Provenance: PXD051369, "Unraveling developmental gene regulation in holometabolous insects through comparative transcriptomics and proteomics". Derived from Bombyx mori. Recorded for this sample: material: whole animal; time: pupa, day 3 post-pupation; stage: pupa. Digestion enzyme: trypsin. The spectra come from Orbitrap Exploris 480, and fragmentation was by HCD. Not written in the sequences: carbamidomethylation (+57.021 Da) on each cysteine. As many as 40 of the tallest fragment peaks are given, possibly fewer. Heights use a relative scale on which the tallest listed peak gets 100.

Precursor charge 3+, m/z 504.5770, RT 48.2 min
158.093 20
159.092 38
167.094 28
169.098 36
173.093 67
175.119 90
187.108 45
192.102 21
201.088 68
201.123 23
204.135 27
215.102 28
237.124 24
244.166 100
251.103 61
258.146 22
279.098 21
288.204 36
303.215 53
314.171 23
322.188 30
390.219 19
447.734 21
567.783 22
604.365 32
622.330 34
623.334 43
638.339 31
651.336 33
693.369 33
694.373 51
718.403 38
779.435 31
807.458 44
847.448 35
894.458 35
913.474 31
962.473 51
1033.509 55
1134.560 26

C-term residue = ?
Lysine, written K.

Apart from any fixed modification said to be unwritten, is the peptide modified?
No, none to report.

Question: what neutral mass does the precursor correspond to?
The neutral mass is 1510.709 Da, from (m/z − 1.00728) × 3.

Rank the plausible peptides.
VDYTADENGFRPK
Estimated probability: 0.99
Other possibilities: -

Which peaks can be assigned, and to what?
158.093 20 ?
159.092 38 ?
167.094 28 ?
169.098 36 ?
173.093 67 ?
175.119 90 ?
187.108 45 a(2)
192.102 21 ?
201.088 68 ?
201.123 23 ?
204.135 27 ?
215.102 28 b(2)
237.124 24 ?
244.166 100 y(2)
251.103 61 ?
258.146 22 ?
279.098 21 ?
288.204 36 ?
303.215 53 ?
314.171 23 ?
322.188 30 ?
390.219 19 ?
447.734 21 ?
567.783 22 y(10)^2
604.365 32 y(5)
622.330 34 ?
623.334 43 ?
638.339 31 ?
651.336 33 ?
693.369 33 ?
694.373 51 ?
718.403 38 y(6)
779.435 31 ?
807.458 44 ?
847.448 35 y(7)
894.458 35 ?
913.474 31 ?
962.473 51 y(8)
1033.509 55 y(9)
1134.560 26 y(10)